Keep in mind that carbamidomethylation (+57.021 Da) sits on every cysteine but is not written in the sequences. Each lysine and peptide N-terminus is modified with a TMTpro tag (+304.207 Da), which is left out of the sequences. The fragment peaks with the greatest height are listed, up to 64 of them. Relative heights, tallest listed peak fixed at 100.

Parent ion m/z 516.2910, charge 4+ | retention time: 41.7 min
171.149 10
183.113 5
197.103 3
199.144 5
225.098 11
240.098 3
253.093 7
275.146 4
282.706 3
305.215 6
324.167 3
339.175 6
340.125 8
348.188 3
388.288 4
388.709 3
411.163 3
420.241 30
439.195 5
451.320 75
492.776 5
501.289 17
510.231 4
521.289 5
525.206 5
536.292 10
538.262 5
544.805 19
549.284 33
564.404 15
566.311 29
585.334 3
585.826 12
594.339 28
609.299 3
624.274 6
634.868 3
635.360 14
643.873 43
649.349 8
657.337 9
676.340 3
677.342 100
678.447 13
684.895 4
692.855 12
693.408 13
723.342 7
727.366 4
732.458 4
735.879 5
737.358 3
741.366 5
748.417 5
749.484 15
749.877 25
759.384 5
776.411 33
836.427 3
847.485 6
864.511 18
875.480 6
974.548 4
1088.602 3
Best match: DEQVVVSHDANLK
Probability: 99%
Alternative assignments: none
Molecular formula: C77[13C]14H150N20[15N]4O29
Intensity explained: 86%
Species: Mus musculus
Order not fixed by the main ion series: none
Peak assignments: internal VV-CO at 171.149, internal SH-CO at 197.103, internal VV at 199.144, internal SH at 225.098, internal HD at 253.093, y2++ at 282.706, whole tag at 305.215, internal VSH at 324.167, internal SHD at 340.125, internal SHDA at 411.163, b1 at 420.241, internal VSHD at 439.195, y1 at 451.320, y6-NH3++ at 492.776, y6++ at 501.289, a2 at 521.289, y7-NH3++ at 536.292, y7++ at 544.805, b2 at 549.284, y2 at 564.404, y8-H2O++ at 585.334, y8-NH3++ at 585.826, y8++ at 594.339, y9-H2O++ at 634.868, y9-NH3++ at 635.360, y9++ at 643.873, a3 at 649.349, b9++ at 657.337, b3 at 677.342, y3 at 678.447, y10-NH3++ at 684.895, b10++ at 692.855, y10++ at 693.408, y4-NH3 at 732.458, b11-NH3++ at 741.366, a4 at 748.417, y4 at 749.484, b11++ at 749.877, b4-NH3 at 759.384, b4 at 776.411, y5-NH3 at 847.485, y5 at 864.511, b5 at 875.480, b6 at 974.548, y7 at 1088.602

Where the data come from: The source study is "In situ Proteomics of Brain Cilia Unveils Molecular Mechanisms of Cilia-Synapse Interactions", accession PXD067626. Source organism: Mus musculus. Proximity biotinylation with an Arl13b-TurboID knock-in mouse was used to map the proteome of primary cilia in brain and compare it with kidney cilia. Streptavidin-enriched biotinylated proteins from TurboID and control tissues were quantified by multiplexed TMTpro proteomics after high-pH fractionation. The sample: extract: streptavidin-enriched biotinylated proteins; fraction: fraction 3. Enzyme used for proteolysis: trypsin. Fragmentation was done with HCD.